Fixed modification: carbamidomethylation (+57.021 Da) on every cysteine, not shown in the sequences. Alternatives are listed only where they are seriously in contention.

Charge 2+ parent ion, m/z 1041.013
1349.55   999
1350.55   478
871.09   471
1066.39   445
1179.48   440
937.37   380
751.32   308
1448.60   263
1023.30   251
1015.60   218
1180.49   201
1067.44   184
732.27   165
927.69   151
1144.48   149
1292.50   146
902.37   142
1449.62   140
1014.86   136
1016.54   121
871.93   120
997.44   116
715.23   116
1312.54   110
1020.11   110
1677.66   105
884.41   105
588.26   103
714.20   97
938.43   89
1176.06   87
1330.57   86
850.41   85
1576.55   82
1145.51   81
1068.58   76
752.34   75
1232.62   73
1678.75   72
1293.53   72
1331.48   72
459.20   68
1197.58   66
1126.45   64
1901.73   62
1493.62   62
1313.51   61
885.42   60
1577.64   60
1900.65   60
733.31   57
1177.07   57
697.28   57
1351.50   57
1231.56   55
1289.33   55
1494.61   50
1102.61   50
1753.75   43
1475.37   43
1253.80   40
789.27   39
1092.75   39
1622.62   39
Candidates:
* GSCVTQVGLLESVYEMFR[+6.0201]	99%
PTMs: a heavy SILAC label on R18
Molecular formula: C84[13C]6H143N23O29S2
Intensity explained: 73%
Backbone bonds with an ion: 12 of 17
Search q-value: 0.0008
Protein: DNA-dependent protein kinase catalytic subunit (PRKDC, P78527)
Taxon: Homo sapiens
Measured neutral mass: 2080.011 Da
Order taken from the database: G1-V4, T5-Q6, F17-R18
Assigned peaks: y3 = 459.20, y4 = 588.26, y5 = 751.32, y6 = 850.41, y7 = 937.37, y8 = 1066.39, y9 = 1179.48, y10 = 1292.50, y11 = 1349.55, y12 = 1448.60, y14 = 1677.66, b7 = 732.27, b8 = 789.27, b9 = 902.37, b10 = 1015.60, b11 = 1144.48, b12 = 1231.56, b13 = 1330.57, b14 = 1493.62, b15 = 1622.62, b16 = 1753.75, b7-H2O = 714.20, b7-NH3 = 715.23, b9-H2O = 884.41, b10-H2O = 997.44, b11-H2O = 1126.45, b13-H2O = 1312.54, y5 iso1 = 752.34, y7 iso1 = 938.43, b10 iso1 = 1016.54, y8 iso1 = 1067.44, b11 iso1 = 1145.51, y9 iso1 = 1180.49, y10 iso1 = 1293.53, b13 iso1 = 1331.48, y11 iso1 = 1350.55, y12 iso1 = 1449.62, b14 iso1 = 1494.61, y14 iso1 = 1678.75

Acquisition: The sample analysed here came from Homo sapiens. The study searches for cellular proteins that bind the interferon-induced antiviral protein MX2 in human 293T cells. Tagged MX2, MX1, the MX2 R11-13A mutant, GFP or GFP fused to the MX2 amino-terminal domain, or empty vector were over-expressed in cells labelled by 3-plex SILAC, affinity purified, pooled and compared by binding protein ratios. Sample conditions: strain: 293T; material: cell lysate; extract: streptavidin affinity purification. Protease for the digest: trypsin. Instrument for these spectra: LTQ Orbitrap Velos. MS2 resolution: low (0.5 m/z tolerance).